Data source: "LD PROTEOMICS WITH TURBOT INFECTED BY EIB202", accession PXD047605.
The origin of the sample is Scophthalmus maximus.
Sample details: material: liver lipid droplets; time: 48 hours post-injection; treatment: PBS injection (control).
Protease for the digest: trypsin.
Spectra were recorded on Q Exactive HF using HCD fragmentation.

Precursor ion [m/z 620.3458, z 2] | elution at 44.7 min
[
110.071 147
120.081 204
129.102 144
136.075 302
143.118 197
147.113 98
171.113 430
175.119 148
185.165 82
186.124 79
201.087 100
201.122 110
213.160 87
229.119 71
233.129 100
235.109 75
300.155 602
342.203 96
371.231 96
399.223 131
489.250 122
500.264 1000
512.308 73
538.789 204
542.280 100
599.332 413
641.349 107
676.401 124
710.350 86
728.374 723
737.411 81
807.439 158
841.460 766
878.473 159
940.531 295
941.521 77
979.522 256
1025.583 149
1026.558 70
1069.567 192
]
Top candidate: VAEVLEVPPMR (0.90)
PTMs: none
Formula: C55H94N14O16S
Monoisotopic mass: 1238.6693 Da
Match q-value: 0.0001
Neutral mass: 1238.677 Da
Order taken from the database: V1-A2, P8-M10
Identified fragments:
- 143.12: a(2)
- 171.11: b(2)
- 175.12: y(1)
- 185.17: VL-28 internal
- 201.09: AE internal
- 201.12: EV-28 internal
- 213.16: VL internal
- 229.12: EV internal
- 300.16: b(3)
- 342.20: EVL internal
- 371.23: a(4)
- 399.22: b(4)
- 500.26: y(4)
- 512.31: b(5)
- 599.33: y(5)
- 641.35: b(6)
- 728.37: y(6)
- 841.46: y(7)
- 940.53: y(8)
- 1069.57: y(9)